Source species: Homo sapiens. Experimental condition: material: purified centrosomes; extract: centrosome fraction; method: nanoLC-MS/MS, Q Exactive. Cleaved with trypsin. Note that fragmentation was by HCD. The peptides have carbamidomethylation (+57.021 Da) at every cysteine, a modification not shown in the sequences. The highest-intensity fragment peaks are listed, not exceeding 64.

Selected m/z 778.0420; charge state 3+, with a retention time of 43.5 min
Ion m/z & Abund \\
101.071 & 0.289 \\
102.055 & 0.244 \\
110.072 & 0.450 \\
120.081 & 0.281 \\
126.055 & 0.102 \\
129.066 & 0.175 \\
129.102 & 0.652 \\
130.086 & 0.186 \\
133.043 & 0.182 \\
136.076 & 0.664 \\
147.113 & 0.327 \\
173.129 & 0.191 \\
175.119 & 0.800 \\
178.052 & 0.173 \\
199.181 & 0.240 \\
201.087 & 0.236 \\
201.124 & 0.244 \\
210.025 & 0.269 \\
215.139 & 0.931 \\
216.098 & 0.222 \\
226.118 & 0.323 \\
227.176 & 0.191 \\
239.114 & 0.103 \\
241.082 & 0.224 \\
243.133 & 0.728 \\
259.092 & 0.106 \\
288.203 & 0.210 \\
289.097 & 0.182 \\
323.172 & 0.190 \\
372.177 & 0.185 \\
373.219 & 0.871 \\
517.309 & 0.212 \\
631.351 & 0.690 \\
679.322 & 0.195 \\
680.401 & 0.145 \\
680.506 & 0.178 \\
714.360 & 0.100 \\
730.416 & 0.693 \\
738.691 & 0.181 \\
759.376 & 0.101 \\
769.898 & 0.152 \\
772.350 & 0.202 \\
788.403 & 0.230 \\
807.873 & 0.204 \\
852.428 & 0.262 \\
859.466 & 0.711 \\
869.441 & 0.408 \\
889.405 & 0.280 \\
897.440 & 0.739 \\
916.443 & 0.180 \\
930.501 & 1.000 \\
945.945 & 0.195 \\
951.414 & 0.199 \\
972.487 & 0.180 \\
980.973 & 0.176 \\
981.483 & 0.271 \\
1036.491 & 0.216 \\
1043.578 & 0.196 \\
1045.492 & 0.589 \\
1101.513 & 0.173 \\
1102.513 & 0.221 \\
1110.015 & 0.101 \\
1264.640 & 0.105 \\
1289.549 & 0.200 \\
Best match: LEEEQQRCESLAEVNTQLR
How sure: very high, 99%
Chemical formula: C94H158N30O37S | Calculated mass: 2331.1125 Da | Matched intensity: 54%
Annotated peaks: imm. Q = 101.071; imm. E = 102.055; imm. C(cam) = 133.043; int. SL-CO = 173.129; y1 = 175.119; int. AE = 201.087; int. SL = 201.124; a2 = 215.139; int. NT = 216.098; int. EE-H2O = 241.082; b2 = 243.133; int. EE = 259.092; y2 = 288.203; b3 = 372.177; y4 = 517.309; y5 = 631.351; y6 = 730.416; y13++ = 788.403; y14++ = 852.428; y7 = 859.466; y15++ = 916.443; y8 = 930.501; y16++ = 980.973; y16++ isotope = 981.483; y17-H2O++ = 1036.491; y9 = 1043.578; y17++ = 1045.492; y18-NH3++ = 1101.513; y18++ = 1110.015; b10 = 1289.549